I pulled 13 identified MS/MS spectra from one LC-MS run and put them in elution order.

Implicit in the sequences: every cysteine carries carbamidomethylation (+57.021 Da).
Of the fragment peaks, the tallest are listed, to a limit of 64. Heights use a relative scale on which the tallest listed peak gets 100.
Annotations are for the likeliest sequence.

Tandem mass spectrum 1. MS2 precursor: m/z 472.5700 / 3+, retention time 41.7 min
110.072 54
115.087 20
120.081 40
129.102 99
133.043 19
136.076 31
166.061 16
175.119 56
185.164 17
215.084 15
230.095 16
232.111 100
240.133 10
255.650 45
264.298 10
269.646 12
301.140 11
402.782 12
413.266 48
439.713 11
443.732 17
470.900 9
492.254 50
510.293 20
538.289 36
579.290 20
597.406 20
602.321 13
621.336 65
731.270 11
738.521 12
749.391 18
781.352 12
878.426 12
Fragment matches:
175.119: y1
621.336: y5
878.426: y7
439.713: y7 2+
538.289: b4
269.646: b4 2+
510.293: a4
110.072: imm. H
120.081: imm. F
133.043: imm. C(cam)
Hits:
#1 RHPFPCPTTFR, fairly high, 90%
Calculated mass: 1414.6928 Da
Cleavages seen: 3 of 10
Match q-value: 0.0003
Species: Caenorhabditis elegans

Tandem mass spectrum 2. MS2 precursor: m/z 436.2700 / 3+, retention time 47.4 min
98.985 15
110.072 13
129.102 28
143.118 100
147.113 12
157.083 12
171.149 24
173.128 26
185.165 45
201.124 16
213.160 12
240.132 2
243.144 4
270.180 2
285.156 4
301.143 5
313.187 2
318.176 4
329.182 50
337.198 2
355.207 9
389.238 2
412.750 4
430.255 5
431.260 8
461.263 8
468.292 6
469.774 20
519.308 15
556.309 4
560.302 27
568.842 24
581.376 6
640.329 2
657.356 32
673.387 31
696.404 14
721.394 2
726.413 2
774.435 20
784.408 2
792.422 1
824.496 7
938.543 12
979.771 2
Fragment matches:
147.113: y1
355.207: y3
468.292: y4
581.376: y5
696.404: y6
824.496: y7
412.750: y7 2+
938.543: y8
469.774: y8 2+
519.308: y9 2+
568.842: y10 2+
270.180: b3
726.413: b7
129.102: y1-H2O
201.124: y2-NH3
337.198: y3-H2O
461.263: y8-NH3 2+
143.118: a2
185.165: internal IV-CO
213.160: internal IV
243.144: internal NK
313.187: internal VVN
110.072: imm. H
Hits:
#1 GIVVNKDILHAK, fairly high, 90%
Calculated mass: 1305.7769 Da
Cleavages seen: 9 of 11
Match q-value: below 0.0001
Species: Caenorhabditis elegans

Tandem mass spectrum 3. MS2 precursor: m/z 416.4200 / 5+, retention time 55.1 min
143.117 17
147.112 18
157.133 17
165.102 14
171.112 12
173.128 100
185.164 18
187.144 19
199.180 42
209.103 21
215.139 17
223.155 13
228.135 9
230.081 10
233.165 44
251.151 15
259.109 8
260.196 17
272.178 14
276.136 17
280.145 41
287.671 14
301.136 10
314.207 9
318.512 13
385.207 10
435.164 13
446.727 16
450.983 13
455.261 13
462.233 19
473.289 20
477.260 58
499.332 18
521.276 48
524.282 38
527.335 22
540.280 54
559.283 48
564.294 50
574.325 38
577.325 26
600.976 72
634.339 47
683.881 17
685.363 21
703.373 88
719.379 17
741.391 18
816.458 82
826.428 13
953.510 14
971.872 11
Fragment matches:
147.112: y1
574.325: y5
287.671: y5 2+
703.373: y6
816.458: y7
953.510: y8
477.260: y8 2+
318.512: y8 3+
577.325: y10 2+
634.339: y11 2+
683.881: y12 2+
741.391: y13 2+
540.280: y14 3+
685.363: y6-H2O
233.165: a2
Hits:
#1 LFQAHDVNLSHIESRPSK, high, 99%
Calculated mass: 2077.0705 Da
Cleavages seen: 10 of 17
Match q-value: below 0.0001
Species: Caenorhabditis elegans

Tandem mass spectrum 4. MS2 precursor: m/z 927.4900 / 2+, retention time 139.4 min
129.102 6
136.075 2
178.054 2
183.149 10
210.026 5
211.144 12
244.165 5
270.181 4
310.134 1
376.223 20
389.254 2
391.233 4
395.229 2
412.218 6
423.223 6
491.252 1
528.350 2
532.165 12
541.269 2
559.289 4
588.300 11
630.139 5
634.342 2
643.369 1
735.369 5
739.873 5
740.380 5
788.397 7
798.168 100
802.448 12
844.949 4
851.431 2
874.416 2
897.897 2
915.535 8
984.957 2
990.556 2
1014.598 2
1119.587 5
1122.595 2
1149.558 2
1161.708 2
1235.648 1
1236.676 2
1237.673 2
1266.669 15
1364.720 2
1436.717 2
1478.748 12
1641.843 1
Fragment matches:
376.223: y3
491.252: y4
588.300: y5
735.369: y6
528.350: b5
643.369: b6
990.556: b9
1119.587: b10
1266.669: b11
1478.748: b13
739.873: b13 2+
788.397: b14 2+
844.949: b15 2+
1436.717: y12-H2O
423.223: internal PDPI
740.380: b13 2+ iso1
Hits:
#1 KLTGKDVTFEFPDPIF, high, 99%
Calculated mass: 1852.9611 Da
Cleavages seen: 9 of 15
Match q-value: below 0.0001
Species: Caenorhabditis elegans

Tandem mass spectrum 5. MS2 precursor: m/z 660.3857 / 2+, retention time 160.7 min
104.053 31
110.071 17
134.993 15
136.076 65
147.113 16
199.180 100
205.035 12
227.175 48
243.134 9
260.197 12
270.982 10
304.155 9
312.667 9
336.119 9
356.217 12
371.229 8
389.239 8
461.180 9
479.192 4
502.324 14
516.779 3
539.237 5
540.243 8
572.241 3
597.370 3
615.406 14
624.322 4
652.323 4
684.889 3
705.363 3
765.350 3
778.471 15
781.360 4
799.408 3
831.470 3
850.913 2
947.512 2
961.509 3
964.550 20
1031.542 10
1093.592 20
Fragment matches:
147.113: y1
260.197: y2
389.239: y3
502.324: y4
615.406: y5
778.471: y6
964.550: y7
1093.592: y8
227.175: b2
356.217: b3
705.363: b5
371.229: y3-H2O
199.180: a2
243.134: internal LE
461.180: internal EWY-H2O
479.192: internal EWY
136.076: imm. Y
Hits:
#1 LLEWYLLEIK, high, 99%
Calculated mass: 1318.7537 Da
Cleavages seen: 8 of 9
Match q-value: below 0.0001
Species: Caenorhabditis elegans

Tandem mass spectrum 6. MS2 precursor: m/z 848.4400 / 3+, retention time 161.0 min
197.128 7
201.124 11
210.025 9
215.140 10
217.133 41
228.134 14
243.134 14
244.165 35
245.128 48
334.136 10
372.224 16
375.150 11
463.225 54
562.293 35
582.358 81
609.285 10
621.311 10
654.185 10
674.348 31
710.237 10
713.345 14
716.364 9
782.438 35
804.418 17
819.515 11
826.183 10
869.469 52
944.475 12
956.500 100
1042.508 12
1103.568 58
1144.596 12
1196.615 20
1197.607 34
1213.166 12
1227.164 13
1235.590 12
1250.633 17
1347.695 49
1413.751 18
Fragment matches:
244.165: y2
372.224: y4
582.358: y6
782.438: y8
869.469: y9
956.500: y10
1103.568: y11
1250.633: y12
1347.695: y13
674.348: y13 2+
1196.615: b10
944.475: y18-H2O 2+
201.124: internal LS
217.133: internal PF-CO
228.134: internal LN
245.128: internal PF
375.150: internal SSAE
Hits:
#1 FKNTFLNLSMPFFSSAEPIGAPK, fairly high, 90%
Calculated mass: 2542.2930 Da
Cleavages seen: 9 of 22
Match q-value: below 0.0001
Species: Caenorhabditis elegans

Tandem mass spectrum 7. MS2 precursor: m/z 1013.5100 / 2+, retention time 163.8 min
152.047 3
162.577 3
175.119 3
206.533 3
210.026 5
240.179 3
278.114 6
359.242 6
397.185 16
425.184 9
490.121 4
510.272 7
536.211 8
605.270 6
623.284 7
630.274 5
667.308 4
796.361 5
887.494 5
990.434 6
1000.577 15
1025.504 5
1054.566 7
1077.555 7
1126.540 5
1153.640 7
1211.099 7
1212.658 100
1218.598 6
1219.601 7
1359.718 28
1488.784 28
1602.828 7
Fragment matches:
175.119: y1
359.242: y3
887.494: y8
1000.577: y9
1212.658: y11
1359.718: y12
1488.784: y13
278.114: b3
425.184: b4
667.308: b6
796.361: b7-H2O
397.185: a4
Hits:
#1 GYGFIEFPDIQTAEVAIR, fairly high, 90%
Calculated mass: 2025.0207 Da
Cleavages seen: 9 of 17
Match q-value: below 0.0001
Species: Caenorhabditis elegans

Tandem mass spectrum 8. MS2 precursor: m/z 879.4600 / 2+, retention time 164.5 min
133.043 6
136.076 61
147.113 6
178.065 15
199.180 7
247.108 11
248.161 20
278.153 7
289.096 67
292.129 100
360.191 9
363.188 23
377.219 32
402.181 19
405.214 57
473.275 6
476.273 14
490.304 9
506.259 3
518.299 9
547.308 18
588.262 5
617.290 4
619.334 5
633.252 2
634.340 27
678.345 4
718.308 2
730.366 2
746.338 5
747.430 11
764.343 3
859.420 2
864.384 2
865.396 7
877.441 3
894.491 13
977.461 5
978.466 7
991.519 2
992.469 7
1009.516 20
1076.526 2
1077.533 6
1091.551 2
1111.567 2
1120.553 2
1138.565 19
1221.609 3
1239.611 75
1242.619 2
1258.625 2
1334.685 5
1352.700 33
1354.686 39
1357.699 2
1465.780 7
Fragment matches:
147.113: y1
248.161: y2
363.188: y3
476.273: y4
547.308: y5
634.340: y6
747.430: y7
894.491: y8
1009.516: y9
1138.565: y10
1239.611: y11
1352.700: y12
1465.780: y13
292.129: b3
405.214: b4
518.299: b5
991.519: y9-H2O
1120.553: y10-H2O
1221.609: y11-H2O
1334.685: y12-H2O
992.469: b9-H2O
377.219: a4
490.304: a5
136.076: imm. Y
Hits:
#1 GAYLITEDFLSAIDTK selected as M+1, fairly high, 90%
Calculated mass: 1755.8931 Da
Cleavages seen: 13 of 15

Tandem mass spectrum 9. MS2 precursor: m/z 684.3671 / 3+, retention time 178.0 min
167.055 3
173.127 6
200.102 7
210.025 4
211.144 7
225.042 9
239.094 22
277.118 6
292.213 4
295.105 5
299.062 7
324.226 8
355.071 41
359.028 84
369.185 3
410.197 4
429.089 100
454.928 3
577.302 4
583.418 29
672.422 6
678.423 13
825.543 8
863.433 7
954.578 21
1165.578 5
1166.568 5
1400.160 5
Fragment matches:
583.418: y5
292.213: y5 2+
825.543: y7
954.578: y8
200.102: b3
577.302: b6
Hits:
#1 AAGLTYQNMFEELPIIIK, fairly high, 90%
Calculated mass: 2050.0809 Da
Cleavages seen: 5 of 17
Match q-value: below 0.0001
Species: Caenorhabditis elegans

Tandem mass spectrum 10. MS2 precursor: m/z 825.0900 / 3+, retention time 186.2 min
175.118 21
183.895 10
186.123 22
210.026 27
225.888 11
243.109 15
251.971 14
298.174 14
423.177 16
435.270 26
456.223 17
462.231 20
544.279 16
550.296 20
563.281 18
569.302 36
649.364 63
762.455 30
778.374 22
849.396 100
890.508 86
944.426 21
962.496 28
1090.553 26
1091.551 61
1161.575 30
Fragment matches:
175.118: y1
435.270: y3
550.296: y4
649.364: y5
762.455: y6
890.508: y7
944.426: b8
962.496: b16 2+
Hits:
#1 DNIKEDQTLYYTVQLVDLFR, fairly high, 90%
Calculated mass: 2472.2537 Da
Cleavages seen: 7 of 19
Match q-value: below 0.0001
Species: Caenorhabditis elegans

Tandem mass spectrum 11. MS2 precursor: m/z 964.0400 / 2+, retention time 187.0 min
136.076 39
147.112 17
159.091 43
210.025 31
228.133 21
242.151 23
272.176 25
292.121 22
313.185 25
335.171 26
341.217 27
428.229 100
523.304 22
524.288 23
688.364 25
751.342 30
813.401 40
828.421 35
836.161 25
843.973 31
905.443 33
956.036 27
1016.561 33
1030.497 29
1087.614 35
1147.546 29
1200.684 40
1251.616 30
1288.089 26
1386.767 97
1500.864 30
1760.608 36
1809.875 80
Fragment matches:
147.112: y1
1016.561: y9
1087.614: y10
1200.684: y11
1386.767: y12
242.151: b2
428.229: b3
523.304: b4-H2O
524.288: b4-NH3
159.091: imm. W
Hits:
#1 QLWIWLAEAEKELGLK, fairly high, 90%
Calculated mass: 1926.0615 Da
Cleavages seen: 7 of 15
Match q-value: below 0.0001
Species: Caenorhabditis elegans

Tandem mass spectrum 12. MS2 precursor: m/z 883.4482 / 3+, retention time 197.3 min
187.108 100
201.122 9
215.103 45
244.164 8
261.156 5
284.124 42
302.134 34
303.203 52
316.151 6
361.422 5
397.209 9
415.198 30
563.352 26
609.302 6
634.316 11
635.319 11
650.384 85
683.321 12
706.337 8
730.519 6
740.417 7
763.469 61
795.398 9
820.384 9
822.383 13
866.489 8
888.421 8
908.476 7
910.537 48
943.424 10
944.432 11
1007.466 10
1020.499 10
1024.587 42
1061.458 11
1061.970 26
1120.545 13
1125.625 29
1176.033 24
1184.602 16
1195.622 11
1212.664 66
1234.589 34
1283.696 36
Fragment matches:
303.203: y3
563.352: y5
650.384: y6
763.469: y7
910.537: y8
1024.587: y9
1125.625: y10
1212.664: y11
1283.696: y12
215.103: b2
302.134: b3
1007.466: b9
1120.545: b10
1234.589: b11
683.321: b12 2+
943.424: b17 2+
1195.622: y11-NH3
284.124: b3-H2O
397.209: b4-H2O
187.108: a2
201.122: internal SI
316.151: internal SID
Hits:
#1 DVSIDGEKYLNMASTNFLSFIGVK, high, 99%
Calculated mass: 2647.3204 Da
Cleavages seen: 14 of 23
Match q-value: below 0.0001
Species: Caenorhabditis elegans

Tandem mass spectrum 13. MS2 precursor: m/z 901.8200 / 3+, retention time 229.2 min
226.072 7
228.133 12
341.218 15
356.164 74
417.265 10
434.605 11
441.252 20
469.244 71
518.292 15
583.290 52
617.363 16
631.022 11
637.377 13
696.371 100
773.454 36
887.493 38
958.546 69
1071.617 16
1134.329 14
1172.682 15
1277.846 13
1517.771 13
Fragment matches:
518.292: y5
617.363: y6
773.454: y8
887.493: y9
958.546: y10
1071.617: y11
1172.682: y12
1517.771: y15
583.290: b5-NH3
696.371: b6-NH3
228.133: internal IN
341.218: internal LIN
Hits:
#1 CVLINIFGGIVNCATIANGVVSAVNK, fairly high, 90%
Calculated mass: 2702.4248 Da
Cleavages seen: 8 of 25
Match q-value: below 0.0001
Species: Caenorhabditis elegans

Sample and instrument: The material is from Caenorhabditis elegans. Conditions of this sample: material: whole worms; extract: tryptic digest of worm lysate. Proteins were subjected to digestion with trypsin. These spectra were measured on Q Exactive.